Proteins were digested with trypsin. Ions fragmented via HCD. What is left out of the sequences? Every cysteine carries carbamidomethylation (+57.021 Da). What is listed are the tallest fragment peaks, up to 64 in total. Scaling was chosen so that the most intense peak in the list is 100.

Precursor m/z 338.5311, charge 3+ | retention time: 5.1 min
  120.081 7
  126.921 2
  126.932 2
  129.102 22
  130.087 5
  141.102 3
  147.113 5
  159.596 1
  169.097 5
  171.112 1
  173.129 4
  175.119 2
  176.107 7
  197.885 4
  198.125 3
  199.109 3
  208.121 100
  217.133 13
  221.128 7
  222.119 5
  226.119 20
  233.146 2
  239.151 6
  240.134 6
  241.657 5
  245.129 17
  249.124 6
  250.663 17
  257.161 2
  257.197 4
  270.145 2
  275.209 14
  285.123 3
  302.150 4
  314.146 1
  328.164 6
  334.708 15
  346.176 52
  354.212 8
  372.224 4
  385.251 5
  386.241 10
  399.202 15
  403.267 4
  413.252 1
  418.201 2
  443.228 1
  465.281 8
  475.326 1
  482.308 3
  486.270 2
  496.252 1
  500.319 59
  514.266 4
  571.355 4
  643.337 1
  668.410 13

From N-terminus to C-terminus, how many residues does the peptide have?
A total of 9 residues.

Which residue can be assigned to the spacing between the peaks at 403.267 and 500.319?
Gap of 97.052 observed, consistent with residue mass 97.053 for proline (P).

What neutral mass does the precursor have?
Result 1012.571 Da; calc: (m/z − 1.00728) × 3.

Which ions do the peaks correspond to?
{"y1 +K": 147.113, "y2 +K": 275.209, "y3 +Q": 403.267, "y4 +P": 500.319, "y4^2": 250.663, "y5 +A": 571.355, "y6 +P": 668.410, "y6^2": 334.708, "b2 +PF": 245.129, "b3 +T": 346.176, "b4 +P": 443.228, "b5 +A": 514.266, "y1-H2O": 129.102, "y1-NH3": 130.087, "y2-H2O": 257.197, "y3-NH3": 386.241, "y4-H2O": 482.308, "b3-H2O": 328.164, "b5-H2O": 496.252, "a2": 217.133, "a5": 486.270, "internal-PA-CO": 141.102, "internal-PA": 169.097, "internal-TP-CO": 171.112, "internal-PQ-CO": 198.125, "internal-TP": 199.109, "internal-FT-CO": 221.128, "internal-PQ": 226.119, "internal-FT": 249.124, "internal-QK": 257.161, "internal-TPA": 270.145, "internal-PQK": 354.212, "imm(F)": 120.081}

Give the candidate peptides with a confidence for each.
1) PFTPAPQKK, firm, 99%

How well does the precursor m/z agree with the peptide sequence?
The m/z calculates to 338.5308, so the error is +0.9 ppm.